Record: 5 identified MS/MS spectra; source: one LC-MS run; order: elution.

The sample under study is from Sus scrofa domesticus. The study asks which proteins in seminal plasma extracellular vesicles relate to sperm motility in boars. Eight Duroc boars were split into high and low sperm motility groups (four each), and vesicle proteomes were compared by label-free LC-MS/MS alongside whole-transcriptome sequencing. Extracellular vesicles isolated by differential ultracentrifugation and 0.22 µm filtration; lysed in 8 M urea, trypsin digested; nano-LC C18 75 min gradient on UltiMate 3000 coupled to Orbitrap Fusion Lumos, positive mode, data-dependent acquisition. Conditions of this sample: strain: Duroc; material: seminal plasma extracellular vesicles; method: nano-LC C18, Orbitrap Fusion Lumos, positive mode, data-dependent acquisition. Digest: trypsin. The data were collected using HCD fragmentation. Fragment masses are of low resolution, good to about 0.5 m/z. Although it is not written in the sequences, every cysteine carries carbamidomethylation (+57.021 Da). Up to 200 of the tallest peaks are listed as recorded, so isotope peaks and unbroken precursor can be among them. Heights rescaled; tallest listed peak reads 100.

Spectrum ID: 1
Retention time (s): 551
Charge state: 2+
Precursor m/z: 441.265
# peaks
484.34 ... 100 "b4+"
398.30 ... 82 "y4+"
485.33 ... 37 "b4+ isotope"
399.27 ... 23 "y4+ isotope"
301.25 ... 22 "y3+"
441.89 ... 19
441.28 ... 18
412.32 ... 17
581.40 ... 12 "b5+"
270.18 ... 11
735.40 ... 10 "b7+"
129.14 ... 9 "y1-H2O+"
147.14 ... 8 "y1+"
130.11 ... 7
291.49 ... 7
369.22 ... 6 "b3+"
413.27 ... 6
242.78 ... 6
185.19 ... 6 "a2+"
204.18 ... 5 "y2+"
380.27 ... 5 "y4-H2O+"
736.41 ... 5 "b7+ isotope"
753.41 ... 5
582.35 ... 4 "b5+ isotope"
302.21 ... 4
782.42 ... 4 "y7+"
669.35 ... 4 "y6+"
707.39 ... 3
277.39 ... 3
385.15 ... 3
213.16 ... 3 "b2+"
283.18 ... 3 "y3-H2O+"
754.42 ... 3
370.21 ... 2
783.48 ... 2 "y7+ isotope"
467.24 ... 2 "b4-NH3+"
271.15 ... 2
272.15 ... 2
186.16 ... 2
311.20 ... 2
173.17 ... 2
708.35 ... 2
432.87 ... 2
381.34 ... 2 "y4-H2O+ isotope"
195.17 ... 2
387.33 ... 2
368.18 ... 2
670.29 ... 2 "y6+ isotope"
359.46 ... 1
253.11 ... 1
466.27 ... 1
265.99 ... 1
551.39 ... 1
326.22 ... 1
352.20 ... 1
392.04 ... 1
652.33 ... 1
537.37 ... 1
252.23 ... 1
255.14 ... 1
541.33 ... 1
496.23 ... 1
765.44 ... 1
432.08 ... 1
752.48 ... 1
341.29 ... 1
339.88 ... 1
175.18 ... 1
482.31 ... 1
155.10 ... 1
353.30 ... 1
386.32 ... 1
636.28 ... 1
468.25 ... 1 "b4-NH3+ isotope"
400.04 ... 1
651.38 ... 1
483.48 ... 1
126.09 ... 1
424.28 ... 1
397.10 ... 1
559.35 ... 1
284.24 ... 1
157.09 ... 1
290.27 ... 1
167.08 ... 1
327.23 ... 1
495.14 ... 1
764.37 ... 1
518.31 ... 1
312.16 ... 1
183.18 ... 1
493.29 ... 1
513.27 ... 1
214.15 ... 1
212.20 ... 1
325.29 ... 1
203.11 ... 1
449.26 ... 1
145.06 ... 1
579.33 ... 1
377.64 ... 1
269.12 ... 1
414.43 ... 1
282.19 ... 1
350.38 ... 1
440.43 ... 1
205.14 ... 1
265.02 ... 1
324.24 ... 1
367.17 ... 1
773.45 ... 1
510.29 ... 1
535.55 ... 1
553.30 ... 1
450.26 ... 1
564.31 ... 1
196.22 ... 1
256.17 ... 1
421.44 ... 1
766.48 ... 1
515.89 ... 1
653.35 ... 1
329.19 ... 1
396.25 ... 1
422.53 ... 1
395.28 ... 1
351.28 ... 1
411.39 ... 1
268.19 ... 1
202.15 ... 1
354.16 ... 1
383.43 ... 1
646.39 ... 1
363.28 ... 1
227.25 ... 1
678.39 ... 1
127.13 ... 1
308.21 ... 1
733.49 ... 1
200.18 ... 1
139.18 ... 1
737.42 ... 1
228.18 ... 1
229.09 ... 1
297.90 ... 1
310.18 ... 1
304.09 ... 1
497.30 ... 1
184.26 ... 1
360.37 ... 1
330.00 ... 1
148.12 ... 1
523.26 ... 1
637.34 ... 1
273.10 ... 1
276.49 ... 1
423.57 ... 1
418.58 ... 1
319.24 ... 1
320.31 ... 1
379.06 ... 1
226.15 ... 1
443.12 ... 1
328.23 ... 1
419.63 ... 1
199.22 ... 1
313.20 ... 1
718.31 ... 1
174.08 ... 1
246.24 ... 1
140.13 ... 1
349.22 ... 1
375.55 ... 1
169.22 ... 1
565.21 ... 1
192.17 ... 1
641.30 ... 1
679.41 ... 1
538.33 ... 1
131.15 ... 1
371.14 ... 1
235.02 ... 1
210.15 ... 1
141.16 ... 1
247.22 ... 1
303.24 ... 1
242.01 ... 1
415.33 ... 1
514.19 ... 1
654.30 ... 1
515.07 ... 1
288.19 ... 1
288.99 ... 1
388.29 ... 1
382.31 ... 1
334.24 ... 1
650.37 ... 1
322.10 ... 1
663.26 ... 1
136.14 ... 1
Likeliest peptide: VLRDPPGK (0.99)
PTMs: none | Elemental formula: C39H68N12O11 | Share of listed intensity explained: 61%

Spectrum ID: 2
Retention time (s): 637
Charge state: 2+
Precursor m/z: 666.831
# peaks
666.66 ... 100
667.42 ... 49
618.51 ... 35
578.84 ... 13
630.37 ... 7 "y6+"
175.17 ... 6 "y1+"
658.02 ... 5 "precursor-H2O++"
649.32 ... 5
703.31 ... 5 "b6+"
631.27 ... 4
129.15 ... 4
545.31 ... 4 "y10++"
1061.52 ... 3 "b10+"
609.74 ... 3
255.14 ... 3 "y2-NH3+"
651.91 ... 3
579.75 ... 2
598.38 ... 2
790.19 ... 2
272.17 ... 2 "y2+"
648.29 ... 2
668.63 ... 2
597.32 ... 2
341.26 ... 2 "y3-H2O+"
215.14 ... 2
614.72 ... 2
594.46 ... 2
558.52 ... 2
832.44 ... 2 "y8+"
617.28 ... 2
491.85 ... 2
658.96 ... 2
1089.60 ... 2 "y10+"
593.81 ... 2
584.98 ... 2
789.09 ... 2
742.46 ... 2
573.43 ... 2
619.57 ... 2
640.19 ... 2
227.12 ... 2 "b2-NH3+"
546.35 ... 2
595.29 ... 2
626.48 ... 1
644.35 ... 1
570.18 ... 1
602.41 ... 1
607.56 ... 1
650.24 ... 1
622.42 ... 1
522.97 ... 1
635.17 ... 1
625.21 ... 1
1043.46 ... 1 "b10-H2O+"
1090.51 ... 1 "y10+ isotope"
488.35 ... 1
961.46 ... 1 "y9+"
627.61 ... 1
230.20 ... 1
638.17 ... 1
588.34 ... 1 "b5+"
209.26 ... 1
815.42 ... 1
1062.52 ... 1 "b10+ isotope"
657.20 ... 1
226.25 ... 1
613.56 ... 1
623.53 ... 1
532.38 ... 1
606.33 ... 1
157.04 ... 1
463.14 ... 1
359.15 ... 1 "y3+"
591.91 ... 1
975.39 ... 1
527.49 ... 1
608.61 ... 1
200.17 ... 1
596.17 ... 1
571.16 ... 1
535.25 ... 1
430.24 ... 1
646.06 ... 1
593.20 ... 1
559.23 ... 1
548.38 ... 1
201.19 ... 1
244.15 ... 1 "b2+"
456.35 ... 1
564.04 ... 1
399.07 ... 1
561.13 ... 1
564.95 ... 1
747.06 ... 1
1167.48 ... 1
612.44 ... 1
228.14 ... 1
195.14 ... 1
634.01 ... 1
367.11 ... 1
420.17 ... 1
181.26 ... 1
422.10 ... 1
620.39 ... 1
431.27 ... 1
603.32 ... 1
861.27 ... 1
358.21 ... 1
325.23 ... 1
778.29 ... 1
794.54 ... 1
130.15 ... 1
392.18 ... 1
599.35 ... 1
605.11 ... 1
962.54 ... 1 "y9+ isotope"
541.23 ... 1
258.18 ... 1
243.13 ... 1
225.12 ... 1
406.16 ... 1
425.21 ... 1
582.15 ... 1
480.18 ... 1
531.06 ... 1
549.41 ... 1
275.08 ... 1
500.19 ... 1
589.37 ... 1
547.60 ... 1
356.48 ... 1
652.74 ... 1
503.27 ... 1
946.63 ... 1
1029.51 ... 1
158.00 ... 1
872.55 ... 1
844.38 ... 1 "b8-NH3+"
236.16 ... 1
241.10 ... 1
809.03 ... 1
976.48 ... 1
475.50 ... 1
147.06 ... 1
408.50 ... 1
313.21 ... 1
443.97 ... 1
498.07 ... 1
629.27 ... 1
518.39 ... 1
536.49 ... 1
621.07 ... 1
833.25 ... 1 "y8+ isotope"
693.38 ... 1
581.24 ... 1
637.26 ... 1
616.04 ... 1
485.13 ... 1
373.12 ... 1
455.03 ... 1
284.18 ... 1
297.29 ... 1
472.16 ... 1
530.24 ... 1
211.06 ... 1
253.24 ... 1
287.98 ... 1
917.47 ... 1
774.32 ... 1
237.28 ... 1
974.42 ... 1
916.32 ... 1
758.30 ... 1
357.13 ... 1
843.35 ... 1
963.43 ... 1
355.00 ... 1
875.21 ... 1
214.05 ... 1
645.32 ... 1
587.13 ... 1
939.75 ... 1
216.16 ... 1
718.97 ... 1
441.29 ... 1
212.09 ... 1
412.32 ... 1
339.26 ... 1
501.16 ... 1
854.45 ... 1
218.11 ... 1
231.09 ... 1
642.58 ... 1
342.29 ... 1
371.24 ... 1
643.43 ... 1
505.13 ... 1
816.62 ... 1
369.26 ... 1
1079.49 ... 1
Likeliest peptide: SRQESDASISPR (0.99)
PTMs: none | Elemental formula: C52H89N19O22 | Share of listed intensity explained: 12%

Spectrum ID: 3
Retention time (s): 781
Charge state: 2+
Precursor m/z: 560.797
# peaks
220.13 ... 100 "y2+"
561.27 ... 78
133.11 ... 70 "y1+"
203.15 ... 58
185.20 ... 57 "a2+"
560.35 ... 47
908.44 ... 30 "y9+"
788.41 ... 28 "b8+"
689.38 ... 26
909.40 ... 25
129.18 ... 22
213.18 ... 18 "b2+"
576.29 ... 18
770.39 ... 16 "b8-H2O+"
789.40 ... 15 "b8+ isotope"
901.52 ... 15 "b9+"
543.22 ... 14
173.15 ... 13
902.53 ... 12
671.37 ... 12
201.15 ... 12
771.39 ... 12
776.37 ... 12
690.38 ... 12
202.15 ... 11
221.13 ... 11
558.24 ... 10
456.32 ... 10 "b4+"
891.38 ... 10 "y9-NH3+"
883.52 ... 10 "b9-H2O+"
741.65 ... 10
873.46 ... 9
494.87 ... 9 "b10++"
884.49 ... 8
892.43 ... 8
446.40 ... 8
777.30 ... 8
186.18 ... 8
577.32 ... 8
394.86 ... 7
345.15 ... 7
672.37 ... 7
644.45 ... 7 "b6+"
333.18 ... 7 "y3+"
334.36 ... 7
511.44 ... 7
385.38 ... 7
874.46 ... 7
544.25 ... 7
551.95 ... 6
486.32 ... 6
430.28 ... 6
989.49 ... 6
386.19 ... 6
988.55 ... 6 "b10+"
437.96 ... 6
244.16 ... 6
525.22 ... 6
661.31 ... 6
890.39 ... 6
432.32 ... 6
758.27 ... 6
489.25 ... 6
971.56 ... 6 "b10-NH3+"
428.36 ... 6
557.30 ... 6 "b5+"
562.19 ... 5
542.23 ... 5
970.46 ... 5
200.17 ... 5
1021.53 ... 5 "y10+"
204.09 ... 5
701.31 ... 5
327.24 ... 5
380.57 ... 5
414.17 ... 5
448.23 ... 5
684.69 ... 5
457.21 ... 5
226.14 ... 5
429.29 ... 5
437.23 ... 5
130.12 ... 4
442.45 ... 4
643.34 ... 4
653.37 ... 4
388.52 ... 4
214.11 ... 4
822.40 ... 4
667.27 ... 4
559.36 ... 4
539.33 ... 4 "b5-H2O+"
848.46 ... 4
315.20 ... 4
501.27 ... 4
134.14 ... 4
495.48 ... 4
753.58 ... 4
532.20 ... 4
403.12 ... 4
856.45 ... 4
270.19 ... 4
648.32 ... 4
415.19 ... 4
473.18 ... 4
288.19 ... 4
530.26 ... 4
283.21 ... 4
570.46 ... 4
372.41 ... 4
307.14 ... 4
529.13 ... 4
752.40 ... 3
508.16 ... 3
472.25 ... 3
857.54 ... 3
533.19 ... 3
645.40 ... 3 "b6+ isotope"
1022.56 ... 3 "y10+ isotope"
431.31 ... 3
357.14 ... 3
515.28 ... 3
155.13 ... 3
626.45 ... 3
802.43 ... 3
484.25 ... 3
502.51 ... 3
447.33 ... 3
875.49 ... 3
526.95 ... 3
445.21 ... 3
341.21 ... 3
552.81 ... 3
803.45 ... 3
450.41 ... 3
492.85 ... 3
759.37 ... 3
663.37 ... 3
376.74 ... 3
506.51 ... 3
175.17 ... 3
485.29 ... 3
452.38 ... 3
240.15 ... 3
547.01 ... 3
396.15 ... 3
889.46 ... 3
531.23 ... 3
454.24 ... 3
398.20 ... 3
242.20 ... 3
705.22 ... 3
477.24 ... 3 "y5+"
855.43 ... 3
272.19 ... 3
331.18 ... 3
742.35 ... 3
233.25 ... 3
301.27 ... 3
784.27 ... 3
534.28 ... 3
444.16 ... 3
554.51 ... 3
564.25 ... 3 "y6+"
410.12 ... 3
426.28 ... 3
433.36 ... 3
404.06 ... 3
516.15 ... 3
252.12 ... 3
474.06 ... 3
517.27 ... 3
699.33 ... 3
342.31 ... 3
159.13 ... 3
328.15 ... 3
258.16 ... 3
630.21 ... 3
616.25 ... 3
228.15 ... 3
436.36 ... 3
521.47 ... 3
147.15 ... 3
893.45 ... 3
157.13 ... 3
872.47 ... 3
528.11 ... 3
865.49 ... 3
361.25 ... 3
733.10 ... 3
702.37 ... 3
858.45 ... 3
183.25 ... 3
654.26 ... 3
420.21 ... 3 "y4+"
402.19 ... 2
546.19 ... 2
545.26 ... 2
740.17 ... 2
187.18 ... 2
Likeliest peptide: VIKDTSGSISN (0.99)
PTMs: none | Elemental formula: C46H81N13O19 | Share of listed intensity explained: 30%

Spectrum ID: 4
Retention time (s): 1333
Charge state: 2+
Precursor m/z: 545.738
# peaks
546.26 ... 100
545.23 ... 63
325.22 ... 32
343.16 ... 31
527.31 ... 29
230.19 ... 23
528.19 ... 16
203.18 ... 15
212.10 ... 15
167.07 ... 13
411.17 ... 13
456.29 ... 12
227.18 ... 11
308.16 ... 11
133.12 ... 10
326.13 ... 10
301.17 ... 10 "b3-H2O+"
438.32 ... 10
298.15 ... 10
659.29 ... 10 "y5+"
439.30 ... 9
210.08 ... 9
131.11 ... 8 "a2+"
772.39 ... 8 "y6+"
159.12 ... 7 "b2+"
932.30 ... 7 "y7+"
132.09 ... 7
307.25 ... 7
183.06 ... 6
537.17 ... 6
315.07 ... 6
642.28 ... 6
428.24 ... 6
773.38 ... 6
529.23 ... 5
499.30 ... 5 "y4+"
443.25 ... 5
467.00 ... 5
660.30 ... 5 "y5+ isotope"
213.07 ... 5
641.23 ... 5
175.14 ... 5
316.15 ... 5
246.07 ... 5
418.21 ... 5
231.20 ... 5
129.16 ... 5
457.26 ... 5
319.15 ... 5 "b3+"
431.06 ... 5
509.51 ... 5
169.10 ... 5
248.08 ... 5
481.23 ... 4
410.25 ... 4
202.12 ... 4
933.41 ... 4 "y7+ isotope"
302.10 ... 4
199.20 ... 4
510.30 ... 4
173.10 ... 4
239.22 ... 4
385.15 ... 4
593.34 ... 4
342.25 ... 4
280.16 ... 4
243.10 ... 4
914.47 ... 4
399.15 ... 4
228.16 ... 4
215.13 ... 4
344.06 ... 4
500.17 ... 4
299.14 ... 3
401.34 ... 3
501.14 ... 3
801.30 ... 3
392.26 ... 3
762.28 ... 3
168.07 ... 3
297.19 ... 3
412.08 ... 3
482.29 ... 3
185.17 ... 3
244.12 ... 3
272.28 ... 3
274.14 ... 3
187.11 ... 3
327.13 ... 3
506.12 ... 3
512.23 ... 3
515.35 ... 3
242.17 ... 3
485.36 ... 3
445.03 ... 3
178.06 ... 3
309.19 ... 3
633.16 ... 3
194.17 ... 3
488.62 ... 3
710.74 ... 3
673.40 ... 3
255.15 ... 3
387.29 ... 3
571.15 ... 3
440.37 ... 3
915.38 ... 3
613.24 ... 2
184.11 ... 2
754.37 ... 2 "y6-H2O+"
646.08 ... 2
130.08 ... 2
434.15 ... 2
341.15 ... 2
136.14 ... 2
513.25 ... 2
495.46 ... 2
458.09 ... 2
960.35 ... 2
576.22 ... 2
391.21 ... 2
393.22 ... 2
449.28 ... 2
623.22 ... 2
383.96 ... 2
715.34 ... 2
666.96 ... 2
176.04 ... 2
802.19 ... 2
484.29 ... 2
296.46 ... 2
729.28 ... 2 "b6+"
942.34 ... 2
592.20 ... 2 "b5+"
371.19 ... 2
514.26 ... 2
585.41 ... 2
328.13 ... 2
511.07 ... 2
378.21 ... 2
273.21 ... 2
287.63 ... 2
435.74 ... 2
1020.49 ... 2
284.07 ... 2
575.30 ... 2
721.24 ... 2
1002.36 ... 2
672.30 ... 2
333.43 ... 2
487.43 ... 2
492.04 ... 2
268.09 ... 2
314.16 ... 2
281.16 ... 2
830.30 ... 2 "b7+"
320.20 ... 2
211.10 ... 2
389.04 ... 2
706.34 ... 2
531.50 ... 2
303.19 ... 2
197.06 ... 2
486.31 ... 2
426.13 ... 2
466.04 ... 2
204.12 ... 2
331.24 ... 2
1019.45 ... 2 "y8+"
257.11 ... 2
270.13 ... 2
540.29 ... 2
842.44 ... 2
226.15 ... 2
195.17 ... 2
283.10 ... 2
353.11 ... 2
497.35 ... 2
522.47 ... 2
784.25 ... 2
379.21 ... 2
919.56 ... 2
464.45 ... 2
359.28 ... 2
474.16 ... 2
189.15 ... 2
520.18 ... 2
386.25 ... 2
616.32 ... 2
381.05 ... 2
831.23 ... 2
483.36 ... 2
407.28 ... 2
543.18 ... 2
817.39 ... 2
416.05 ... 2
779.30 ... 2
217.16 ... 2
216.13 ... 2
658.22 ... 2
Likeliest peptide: ASCLCHTEI (0.90)
PTMs: only the fixed ones | Elemental formula: C43H71N13O16S2 | Share of listed intensity explained: 8%

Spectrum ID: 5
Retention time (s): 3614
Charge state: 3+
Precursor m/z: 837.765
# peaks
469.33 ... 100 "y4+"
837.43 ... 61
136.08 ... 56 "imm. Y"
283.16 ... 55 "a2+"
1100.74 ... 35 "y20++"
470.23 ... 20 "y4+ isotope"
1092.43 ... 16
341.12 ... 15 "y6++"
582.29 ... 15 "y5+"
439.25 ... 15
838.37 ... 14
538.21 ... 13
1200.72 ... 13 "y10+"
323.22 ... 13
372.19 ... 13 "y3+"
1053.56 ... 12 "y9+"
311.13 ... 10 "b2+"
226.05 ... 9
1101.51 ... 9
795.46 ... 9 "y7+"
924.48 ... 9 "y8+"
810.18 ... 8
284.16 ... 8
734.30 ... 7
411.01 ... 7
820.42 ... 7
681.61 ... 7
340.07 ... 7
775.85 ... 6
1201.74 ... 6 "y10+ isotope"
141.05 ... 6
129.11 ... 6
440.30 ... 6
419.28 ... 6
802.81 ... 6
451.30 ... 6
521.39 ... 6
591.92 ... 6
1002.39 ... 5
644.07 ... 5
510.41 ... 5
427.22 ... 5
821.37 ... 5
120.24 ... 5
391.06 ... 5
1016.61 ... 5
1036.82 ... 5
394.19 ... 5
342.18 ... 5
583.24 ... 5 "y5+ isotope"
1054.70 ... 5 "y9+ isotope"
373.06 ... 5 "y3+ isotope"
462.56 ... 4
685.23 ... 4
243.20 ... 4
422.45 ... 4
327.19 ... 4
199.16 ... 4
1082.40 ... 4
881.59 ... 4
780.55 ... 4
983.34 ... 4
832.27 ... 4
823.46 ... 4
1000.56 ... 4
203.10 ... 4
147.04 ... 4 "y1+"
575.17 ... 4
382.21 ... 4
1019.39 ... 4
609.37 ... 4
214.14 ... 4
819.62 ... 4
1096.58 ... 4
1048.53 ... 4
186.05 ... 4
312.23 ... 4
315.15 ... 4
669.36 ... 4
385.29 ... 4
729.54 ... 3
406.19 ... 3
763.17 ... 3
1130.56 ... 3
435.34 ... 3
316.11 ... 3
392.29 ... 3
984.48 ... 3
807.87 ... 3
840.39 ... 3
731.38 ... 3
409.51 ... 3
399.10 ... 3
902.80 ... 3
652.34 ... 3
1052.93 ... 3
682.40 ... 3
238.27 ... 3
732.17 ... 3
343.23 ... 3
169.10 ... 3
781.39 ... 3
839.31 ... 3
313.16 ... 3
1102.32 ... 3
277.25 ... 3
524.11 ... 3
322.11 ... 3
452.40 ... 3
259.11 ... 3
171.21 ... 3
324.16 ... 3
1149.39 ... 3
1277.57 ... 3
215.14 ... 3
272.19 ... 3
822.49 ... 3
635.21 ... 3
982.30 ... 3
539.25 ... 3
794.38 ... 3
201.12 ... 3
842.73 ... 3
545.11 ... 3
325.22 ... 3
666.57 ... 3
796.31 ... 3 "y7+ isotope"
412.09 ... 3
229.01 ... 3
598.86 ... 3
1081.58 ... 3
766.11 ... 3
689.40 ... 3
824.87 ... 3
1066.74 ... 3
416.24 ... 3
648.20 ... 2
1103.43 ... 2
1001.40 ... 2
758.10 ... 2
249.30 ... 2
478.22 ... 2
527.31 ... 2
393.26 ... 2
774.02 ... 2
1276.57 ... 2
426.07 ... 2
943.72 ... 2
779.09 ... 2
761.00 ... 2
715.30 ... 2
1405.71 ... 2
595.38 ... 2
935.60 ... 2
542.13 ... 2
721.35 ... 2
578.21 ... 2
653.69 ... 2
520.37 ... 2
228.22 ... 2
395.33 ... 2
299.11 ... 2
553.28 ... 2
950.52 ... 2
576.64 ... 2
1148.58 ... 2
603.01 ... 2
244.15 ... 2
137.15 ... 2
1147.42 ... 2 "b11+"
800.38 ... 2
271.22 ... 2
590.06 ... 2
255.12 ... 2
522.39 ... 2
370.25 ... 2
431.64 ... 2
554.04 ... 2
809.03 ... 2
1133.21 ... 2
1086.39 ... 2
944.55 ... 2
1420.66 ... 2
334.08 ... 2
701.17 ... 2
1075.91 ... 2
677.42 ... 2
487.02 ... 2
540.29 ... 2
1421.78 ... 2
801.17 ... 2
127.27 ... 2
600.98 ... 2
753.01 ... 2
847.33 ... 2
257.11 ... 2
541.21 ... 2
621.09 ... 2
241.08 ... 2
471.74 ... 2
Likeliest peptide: YFPAGNVVNQGYFEENVLPPKK selected as M+1 (0.90)
PTMs: none | Elemental formula: C118H172N28O33 | Share of listed intensity explained: 35%